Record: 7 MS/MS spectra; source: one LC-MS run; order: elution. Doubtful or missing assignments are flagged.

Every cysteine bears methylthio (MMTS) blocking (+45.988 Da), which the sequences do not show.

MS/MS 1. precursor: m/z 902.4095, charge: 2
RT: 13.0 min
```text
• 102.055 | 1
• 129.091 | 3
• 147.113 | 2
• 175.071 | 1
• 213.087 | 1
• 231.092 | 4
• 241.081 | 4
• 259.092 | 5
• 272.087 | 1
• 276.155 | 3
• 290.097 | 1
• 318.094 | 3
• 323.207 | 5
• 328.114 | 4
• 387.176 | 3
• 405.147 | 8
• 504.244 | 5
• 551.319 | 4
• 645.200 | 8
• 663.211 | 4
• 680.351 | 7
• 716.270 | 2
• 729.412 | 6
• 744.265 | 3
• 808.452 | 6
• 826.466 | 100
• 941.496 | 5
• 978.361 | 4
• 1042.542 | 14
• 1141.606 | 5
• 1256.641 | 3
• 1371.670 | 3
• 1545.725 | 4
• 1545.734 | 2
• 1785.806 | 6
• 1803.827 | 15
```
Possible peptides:
- EESSDDVTDPPKVEEK (confidence 0.99)
Chemical formula: C74H118N18O34
Mass error: -0.7 ppm
Cleavages seen: 10 of 15
Peak identities:
```text
• 102.055 | 1 a1
• 129.091 | 3 unknown
• 147.113 | 2 y1
• 175.071 | 1 SS internal
• 213.087 | 1 DP internal
• 231.092 | 4 unknown
• 241.081 | 4 b2-H2O
• 259.092 | 5 b2
• 272.087 | 1 SSD-H2O internal
• 276.155 | 3 y2
• 290.097 | 1 SSD internal
• 318.094 | 3 SDD internal
• 323.207 | 5 PPK internal
• 328.114 | 4 b3-H2O
• 387.176 | 3 unknown
• 405.147 | 8 unknown
• 504.244 | 5 unknown
• 551.319 | 4 PPKVE internal
• 645.200 | 8 b6-H2O
• 663.211 | 4 b6
• 680.351 | 7 unknown
• 716.270 | 2 unknown
• 729.412 | 6 y6
• 744.265 | 3 b7-H2O
• 808.452 | 6 y7-H2O
• 826.466 | 100 y7
• 941.496 | 5 y8
• 978.361 | 4 b9
• 1042.542 | 14 y9
• 1141.606 | 5 y10
• 1256.641 | 3 y11
• 1371.670 | 3 y12
• 1545.725 | 4 y14
• 1545.734 | 2 unknown
• 1785.806 | 6 unknown
• 1803.827 | 15 unknown
```

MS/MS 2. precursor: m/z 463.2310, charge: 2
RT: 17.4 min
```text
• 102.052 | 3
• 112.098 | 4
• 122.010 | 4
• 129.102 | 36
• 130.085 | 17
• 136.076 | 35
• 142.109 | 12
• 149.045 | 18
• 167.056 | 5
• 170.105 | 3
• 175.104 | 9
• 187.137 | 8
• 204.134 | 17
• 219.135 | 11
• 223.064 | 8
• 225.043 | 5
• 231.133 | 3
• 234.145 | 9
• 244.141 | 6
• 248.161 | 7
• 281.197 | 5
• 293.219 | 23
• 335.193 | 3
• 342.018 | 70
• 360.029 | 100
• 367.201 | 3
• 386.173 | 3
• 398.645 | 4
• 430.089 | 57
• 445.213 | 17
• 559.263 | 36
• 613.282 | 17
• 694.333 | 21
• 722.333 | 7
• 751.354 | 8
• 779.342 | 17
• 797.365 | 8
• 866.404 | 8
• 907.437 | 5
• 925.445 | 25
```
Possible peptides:
- (+26.02)-RFDNYGK (confidence 0.75)
- other (confidence 0.25)
Peak identities:
```text
• 102.052 | 3 unknown
• 112.098 | 4 unknown
• 122.010 | 4 unknown
• 129.102 | 36 y1-H2O
• 130.085 | 17 y1-NH3
• 136.076 | 35 imm(Y)
• 142.109 | 12 unknown
• 149.045 | 18 unknown
• 167.056 | 5 unknown
• 170.105 | 3 unknown
• 175.104 | 9 unknown
• 187.137 | 8 unknown
• 204.134 | 17 y2
• 219.135 | 11 unknown
• 223.064 | 8 unknown
• 225.043 | 5 unknown
• 231.133 | 3 unknown
• 234.145 | 9 unknown
• 244.141 | 6 unknown
• 248.161 | 7 unknown
• 281.197 | 5 unknown
• 293.219 | 23 unknown
• 335.193 | 3 unknown
• 342.018 | 70 unknown
• 360.029 | 100 unknown
• 367.201 | 3 y3
• 386.173 | 3 unknown
• 398.645 | 4 unknown
• 430.089 | 57 unknown
• 445.213 | 17 b3
• 559.263 | 36 b4
• 613.282 | 17 unknown
• 694.333 | 21 a5
• 722.333 | 7 b5
• 751.354 | 8 a6
• 779.342 | 17 b6
• 797.365 | 8 unknown
• 866.404 | 8 unknown
• 907.437 | 5 unknown
• 925.445 | 25 unknown
```

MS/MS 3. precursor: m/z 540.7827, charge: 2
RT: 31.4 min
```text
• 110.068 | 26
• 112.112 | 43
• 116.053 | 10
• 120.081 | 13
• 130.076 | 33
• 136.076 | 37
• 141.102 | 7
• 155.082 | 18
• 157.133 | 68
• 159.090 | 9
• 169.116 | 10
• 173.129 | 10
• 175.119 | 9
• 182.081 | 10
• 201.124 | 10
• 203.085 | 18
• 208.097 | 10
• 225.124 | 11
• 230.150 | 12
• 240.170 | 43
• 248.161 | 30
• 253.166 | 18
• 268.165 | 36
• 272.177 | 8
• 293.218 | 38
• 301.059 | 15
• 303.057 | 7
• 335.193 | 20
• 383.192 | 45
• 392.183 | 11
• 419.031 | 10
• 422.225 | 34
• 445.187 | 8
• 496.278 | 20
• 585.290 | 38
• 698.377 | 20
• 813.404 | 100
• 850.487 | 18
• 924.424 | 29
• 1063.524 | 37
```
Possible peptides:
- (+26.02)-LQDLYSSTK (confidence 0.90)
Mass error: +0.9 ppm
Cleavages seen: 6 of 8
Peak identities:
```text
• 110.068 | 26 unknown
• 112.112 | 43 a1
• 116.053 | 10 unknown
• 120.081 | 13 unknown
• 130.076 | 33 unknown
• 136.076 | 37 imm(Y)
• 141.102 | 7 unknown
• 155.082 | 18 unknown
• 157.133 | 68 unknown
• 159.090 | 9 unknown
• 169.116 | 10 unknown
• 173.129 | 10 unknown
• 175.119 | 9 unknown
• 182.081 | 10 unknown
• 201.124 | 10 unknown
• 203.085 | 18 unknown
• 208.097 | 10 unknown
• 225.124 | 11 unknown
• 230.150 | 12 y2-H2O
• 240.170 | 43 a2
• 248.161 | 30 y2
• 253.166 | 18 unknown
• 268.165 | 36 b2
• 272.177 | 8 unknown
• 293.218 | 38 unknown
• 301.059 | 15 unknown
• 303.057 | 7 unknown
• 335.193 | 20 y3
• 383.192 | 45 b3
• 392.183 | 11 DLY internal
• 419.031 | 10 unknown
• 422.225 | 34 y4
• 445.187 | 8 unknown
• 496.278 | 20 b4
• 585.290 | 38 y5
• 698.377 | 20 y6
• 813.404 | 100 y7
• 850.487 | 18 unknown
• 924.424 | 29 y8-NH3
• 1063.524 | 37 unknown
```

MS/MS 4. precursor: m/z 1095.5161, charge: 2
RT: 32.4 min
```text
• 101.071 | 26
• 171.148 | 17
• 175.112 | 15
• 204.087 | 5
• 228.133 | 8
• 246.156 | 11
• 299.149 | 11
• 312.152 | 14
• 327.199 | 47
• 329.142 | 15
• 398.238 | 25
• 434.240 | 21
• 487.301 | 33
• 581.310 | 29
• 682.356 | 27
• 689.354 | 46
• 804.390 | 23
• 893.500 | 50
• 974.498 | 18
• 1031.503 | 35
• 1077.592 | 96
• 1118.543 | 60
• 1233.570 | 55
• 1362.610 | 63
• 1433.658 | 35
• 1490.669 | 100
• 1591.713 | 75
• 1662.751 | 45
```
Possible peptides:
- VVQAEATGAEDSGGIDSDLQAR at M+1 (confidence 0.99)
Chemical formula: C88H145N27O38
Cleavages seen: 15 of 21
Peak identities:
```text
• 101.071 | 26 imm(Q)
• 171.148 | 17 a2
• 175.112 | 15 unknown
• 204.087 | 5 unknown
• 228.133 | 8 VQ internal
• 246.156 | 11 y2
• 299.149 | 11 unknown
• 312.152 | 14 unknown
• 327.199 | 47 b3
• 329.142 | 15 unknown
• 398.238 | 25 b4
• 434.240 | 21 unknown
• 487.301 | 33 y4
• 581.310 | 29 unknown
• 682.356 | 27 unknown
• 689.354 | 46 y6
• 804.390 | 23 y7
• 893.500 | 50 unknown
• 974.498 | 18 y9
• 1031.503 | 35 y10
• 1077.592 | 96 unknown
• 1118.543 | 60 y11
• 1233.570 | 55 y12
• 1362.610 | 63 y13
• 1433.658 | 35 y14
• 1490.669 | 100 y15
• 1591.713 | 75 y16
• 1662.751 | 45 y17
```

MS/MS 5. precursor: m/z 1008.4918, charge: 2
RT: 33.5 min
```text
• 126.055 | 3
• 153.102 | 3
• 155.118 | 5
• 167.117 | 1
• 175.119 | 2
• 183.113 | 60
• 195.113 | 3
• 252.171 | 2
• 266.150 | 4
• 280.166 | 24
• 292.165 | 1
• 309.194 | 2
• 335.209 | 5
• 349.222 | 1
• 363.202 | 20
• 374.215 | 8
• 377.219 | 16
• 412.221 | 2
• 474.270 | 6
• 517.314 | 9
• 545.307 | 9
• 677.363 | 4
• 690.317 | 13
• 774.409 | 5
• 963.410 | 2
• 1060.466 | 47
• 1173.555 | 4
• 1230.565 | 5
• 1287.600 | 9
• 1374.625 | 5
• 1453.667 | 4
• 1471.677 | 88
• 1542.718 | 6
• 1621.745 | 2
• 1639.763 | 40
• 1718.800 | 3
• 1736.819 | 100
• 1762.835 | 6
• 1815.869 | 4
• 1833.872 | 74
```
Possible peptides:
- (+26.02)-VGPPPAPSGGLPGTDNSDQAR (confidence 0.90)
Mass error: -0.9 ppm
Cleavages seen: 14 of 20
Peak identities:
```text
• 126.055 | 3 unknown
• 153.102 | 3 unknown
• 155.118 | 5 a2
• 167.117 | 1 PP-CO internal
• 175.119 | 2 y1
• 183.113 | 60 b2
• 195.113 | 3 PP internal
• 252.171 | 2 a3
• 266.150 | 4 PPA internal
• 280.166 | 24 b3
• 292.165 | 1 PPP internal
• 309.194 | 2 unknown
• 335.209 | 5 unknown
• 349.222 | 1 a4
• 363.202 | 20 PPPA internal
• 374.215 | 8 y3
• 377.219 | 16 b4
• 412.221 | 2 PSGGL internal
• 474.270 | 6 b5
• 517.314 | 9 a6
• 545.307 | 9 b6
• 677.363 | 4 unknown
• 690.317 | 13 y6
• 774.409 | 5 unknown
• 963.410 | 2 y9
• 1060.466 | 47 y10
• 1173.555 | 4 y11
• 1230.565 | 5 y12
• 1287.600 | 9 y13
• 1374.625 | 5 y14
• 1453.667 | 4 y15-H2O
• 1471.677 | 88 y15
• 1542.718 | 6 y16
• 1621.745 | 2 y17-H2O
• 1639.763 | 40 y17
• 1718.800 | 3 y18-H2O
• 1736.819 | 100 y18
• 1762.835 | 6 unknown
• 1815.869 | 4 y19-H2O
• 1833.872 | 74 y19
```

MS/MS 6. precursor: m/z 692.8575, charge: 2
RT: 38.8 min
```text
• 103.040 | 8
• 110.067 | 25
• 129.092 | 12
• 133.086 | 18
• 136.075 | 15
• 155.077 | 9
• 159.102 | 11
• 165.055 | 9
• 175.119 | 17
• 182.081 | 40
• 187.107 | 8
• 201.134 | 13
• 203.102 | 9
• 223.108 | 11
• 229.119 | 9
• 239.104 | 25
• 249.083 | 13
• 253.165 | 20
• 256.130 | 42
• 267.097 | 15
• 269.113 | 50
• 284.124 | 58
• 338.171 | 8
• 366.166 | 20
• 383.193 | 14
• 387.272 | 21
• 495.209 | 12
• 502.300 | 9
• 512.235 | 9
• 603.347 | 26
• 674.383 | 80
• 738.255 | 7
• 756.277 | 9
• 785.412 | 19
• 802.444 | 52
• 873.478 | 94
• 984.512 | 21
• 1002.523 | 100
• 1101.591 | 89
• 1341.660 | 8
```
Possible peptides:
- (+26.02)-QEVEAQATDVLR (confidence 0.70)
- other (confidence 0.30)
Peak identities:
```text
• 103.040 | 8 unknown
• 110.067 | 25 unknown
• 129.092 | 12 unknown
• 133.086 | 18 unknown
• 136.075 | 15 unknown
• 155.077 | 9 unknown
• 159.102 | 11 unknown
• 165.055 | 9 unknown
• 175.119 | 17 y1
• 182.081 | 40 unknown
• 187.107 | 8 unknown
• 201.134 | 13 unknown
• 203.102 | 9 unknown
• 223.108 | 11 unknown
• 229.119 | 9 EV internal
• 239.104 | 25 unknown
• 249.083 | 13 unknown
• 253.165 | 20 unknown
• 256.130 | 42 a2
• 267.097 | 15 b2-NH3
• 269.113 | 50 unknown
• 284.124 | 58 b2
• 338.171 | 8 unknown
• 366.166 | 20 b3-NH3
• 383.193 | 14 b3
• 387.272 | 21 y3
• 495.209 | 12 b4-NH3
• 502.300 | 9 y4
• 512.235 | 9 b4
• 603.347 | 26 y5
• 674.383 | 80 y6
• 738.255 | 7 unknown
• 756.277 | 9 unknown
• 785.412 | 19 y7-NH3
• 802.444 | 52 y7
• 873.478 | 94 y8
• 984.512 | 21 y9-H2O
• 1002.523 | 100 y9
• 1101.591 | 89 y10
• 1341.660 | 8 unknown
```

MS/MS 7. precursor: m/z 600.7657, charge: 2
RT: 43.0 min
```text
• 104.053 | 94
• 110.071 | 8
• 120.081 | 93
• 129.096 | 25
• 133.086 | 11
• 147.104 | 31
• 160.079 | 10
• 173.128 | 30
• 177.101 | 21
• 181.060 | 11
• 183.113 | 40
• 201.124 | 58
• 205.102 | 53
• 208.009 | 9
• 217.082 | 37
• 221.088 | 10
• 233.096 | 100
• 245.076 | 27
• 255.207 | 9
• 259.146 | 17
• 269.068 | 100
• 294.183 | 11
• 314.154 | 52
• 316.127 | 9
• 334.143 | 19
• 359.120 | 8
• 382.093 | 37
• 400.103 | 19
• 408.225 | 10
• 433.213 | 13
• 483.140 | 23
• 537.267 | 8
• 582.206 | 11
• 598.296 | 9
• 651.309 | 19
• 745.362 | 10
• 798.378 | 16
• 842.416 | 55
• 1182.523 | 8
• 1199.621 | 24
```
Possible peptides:
- DENPFSHGQGL (confidence 0.75)
- other (confidence 0.25)
Peak identities:
```text
• 104.053 | 94 unknown
• 110.071 | 8 imm(H)
• 120.081 | 93 imm(F)
• 129.096 | 25 unknown
• 133.086 | 11 unknown
• 147.104 | 31 unknown
• 160.079 | 10 unknown
• 173.128 | 30 unknown
• 177.101 | 21 unknown
• 181.060 | 11 unknown
• 183.113 | 40 unknown
• 201.124 | 58 unknown
• 205.102 | 53 unknown
• 208.009 | 9 unknown
• 217.082 | 37 a2
• 221.088 | 10 unknown
• 233.096 | 100 unknown
• 245.076 | 27 b2
• 255.207 | 9 unknown
• 259.146 | 17 unknown
• 269.068 | 100 unknown
• 294.183 | 11 unknown
• 314.154 | 52 unknown
• 316.127 | 9 unknown
• 334.143 | 19 unknown
• 359.120 | 8 b3
• 382.093 | 37 unknown
• 400.103 | 19 unknown
• 408.225 | 10 unknown
• 433.213 | 13 unknown
• 483.140 | 23 unknown
• 537.267 | 8 unknown
• 582.206 | 11 unknown
• 598.296 | 9 y6
• 651.309 | 19 unknown
• 745.362 | 10 y7
• 798.378 | 16 unknown
• 842.416 | 55 y8
• 1182.523 | 8 unknown
• 1199.621 | 24 unknown
```

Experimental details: The sample was prepared from Arabidopsis thaliana. The sample: extract: anti-GFP immunoprecipitation. Digestion enzyme: trypsin. Acquisition was done on Orbitrap Exploris 480.